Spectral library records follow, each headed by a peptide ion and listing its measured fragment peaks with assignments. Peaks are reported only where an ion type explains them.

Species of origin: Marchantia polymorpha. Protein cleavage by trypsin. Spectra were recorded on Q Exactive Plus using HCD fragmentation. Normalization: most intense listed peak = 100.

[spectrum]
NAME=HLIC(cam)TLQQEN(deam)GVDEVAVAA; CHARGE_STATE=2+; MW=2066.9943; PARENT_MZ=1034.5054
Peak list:
110.0711, 9 = imm H
143.1176, 28 = int. VA-28
161.0916, 39 = y2
171.1123, 61 = int. VA
242.1494, 18 = y3-18
245.0762, 50 = int. EN(deam)
251.1494, 27 = b2
258.1075, 7 = int. QE
260.1597, 16 = y3
270.1804, 8 = int. VAV
331.1971, 8 = y4
344.1442, 47 = int. VDE
346.2227, 12 = b3-18
364.2332, 43 = b3
387.1497, 23 = int. N(deam)GVD
415.1802, 19 = int. DEVA
503.2266, 7 = int. C(cam)TLQ
524.2635, 26 = b4
562.2812, 14 = b9^2
625.3104, 22 = b5
648.3047, 19 = b11^2
697.8384, 32 = b12^2
720.3845, 19 = b6-18
738.3945, 77 = b6
746.3484, 8 = b13-18^2
746.8469, 12 = b13-18^2 13C
755.3582, 29 = b13^2
810.8683, 22 = b14-18^2
811.3649, 27 = b14-17^2
819.8730, 74 = b14^2
860.4013, 14 = b15-18^2
866.4528, 100 = b7
869.4061, 27 = b15^2
895.9201, 12 = b16-18^2
896.4188, 16 = b16-17^2
904.9258, 26 = b16^2
994.5108, 65 = b8
1123.5531, 94 = b9
1238.5767, 15 = b10
1295.6018, 30 = b11
1376.6559, 8 = b12-18
1394.6709, 50 = b12
1509.6986, 16 = b13
1638.7439, 29 = b14
1737.7958, 17 = b15
1808.8440, 17 = b16
Probability correct: 99%